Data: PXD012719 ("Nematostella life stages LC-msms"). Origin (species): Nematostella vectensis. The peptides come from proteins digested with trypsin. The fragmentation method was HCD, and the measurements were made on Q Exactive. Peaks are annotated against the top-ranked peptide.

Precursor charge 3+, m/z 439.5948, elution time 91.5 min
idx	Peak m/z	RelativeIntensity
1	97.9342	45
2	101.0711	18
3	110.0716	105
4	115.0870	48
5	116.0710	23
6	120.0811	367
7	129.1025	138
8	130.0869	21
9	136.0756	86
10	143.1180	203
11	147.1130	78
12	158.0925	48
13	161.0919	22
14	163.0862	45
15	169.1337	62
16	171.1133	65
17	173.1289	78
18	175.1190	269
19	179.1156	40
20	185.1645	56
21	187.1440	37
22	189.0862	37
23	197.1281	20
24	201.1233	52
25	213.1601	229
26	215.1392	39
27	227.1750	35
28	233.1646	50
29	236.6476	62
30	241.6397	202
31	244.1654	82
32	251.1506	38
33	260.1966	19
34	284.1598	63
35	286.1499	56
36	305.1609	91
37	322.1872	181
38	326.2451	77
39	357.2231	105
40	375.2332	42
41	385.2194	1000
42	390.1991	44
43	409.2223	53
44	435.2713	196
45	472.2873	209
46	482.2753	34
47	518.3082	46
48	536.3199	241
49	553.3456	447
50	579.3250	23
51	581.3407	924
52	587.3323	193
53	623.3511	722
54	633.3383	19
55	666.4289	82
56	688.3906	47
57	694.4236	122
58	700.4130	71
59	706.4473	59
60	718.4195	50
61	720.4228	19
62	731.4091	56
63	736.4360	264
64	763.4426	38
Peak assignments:
175.1190 y1
322.1872 y2
435.2713 y3
536.3199 y4
623.3511 y5
736.4360 y6
286.1499 b2
385.2194 b3
482.2753 b4
241.6397 b4 2+
581.3407 b5
694.4236 b6
158.0925 y1-NH3
305.1609 y2-NH3
518.3082 y4-H2O
718.4195 y6-H2O
763.4426 b7-H2O
357.2231 a3
553.3456 a5
666.4289 a6
161.0919 internal ST-CO
169.1337 internal VP-CO
173.1289 internal LS-CO
185.1645 internal VL-CO
187.1440 internal TL-CO
189.0862 internal ST
197.1281 internal VP
201.1233 internal LS
213.1601 internal VL
215.1392 internal TL
120.0811 immonium F
ID: REVPVLSTLFR
Probability: 99%
Next best: nothing close
Formula: C60H101N17O16; Calculated monoisotopic mass: 1315.7612 Da; Error: +1.0 ppm; Matched intensity: 74%; Bond coverage: 9 of 10; Measured neutral mass: 1315.763 Da; Cleavage: one end was not made by the enzyme; Residues whose order the peaks leave open: R1-E2